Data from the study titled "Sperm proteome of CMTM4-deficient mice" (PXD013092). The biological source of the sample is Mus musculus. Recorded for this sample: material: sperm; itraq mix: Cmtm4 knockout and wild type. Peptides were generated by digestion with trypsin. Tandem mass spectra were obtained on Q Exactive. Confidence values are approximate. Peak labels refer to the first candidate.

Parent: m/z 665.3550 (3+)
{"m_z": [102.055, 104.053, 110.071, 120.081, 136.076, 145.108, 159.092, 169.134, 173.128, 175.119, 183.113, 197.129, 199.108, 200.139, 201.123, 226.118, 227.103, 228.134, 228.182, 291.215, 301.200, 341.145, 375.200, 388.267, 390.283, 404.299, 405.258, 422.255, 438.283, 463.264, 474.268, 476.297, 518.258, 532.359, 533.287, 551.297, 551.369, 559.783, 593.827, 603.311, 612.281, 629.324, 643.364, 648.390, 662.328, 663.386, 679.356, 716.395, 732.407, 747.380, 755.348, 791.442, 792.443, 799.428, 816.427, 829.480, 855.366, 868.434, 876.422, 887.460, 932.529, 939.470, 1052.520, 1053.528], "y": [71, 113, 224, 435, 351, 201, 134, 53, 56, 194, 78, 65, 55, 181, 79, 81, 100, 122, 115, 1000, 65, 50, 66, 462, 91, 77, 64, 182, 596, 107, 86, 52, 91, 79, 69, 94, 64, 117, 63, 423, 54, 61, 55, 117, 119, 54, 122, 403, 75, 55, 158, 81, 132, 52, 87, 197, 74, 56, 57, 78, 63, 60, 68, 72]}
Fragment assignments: {"291.215": "y_1 +K[iTRAQ4plex]", "422.255": "y_2 +M", "551.297": "y_3 +E", "679.356": "y_4 +Q", "792.443": "y_5 +I", "375.200": "b_2 +[iTRAQ4plex]-TE", "474.268": "b_3 +V", "603.311": "b_4 +E", "716.395": "b_5 +I", "829.480": "b_6 +L", "533.287": "y_3-H2O", "662.328": "y_4-NH3", "102.055": "imm. E", "104.053": "imm. M", "145.108": "intact tag"}
Interpretation: [iTRAQ4plex]-TEVEILMNQIQEMK[iTRAQ4plex] (99%)
Formula: C80[13C]6H148N20[15N]2O27S2 | Calculated mass: 1993.0468 Da | Precursor error: -1.8 ppm | Intensity explained: 37% | Backbone bonds with an ion: 10 of 13 | Source protein: C-type lectin domain family 2, member m (Clec2m, Q8C634) | Protein positions: 113-126 | Measured neutral mass: 1993.043 Da | Order taken from the database: T1-E2, M7-Q9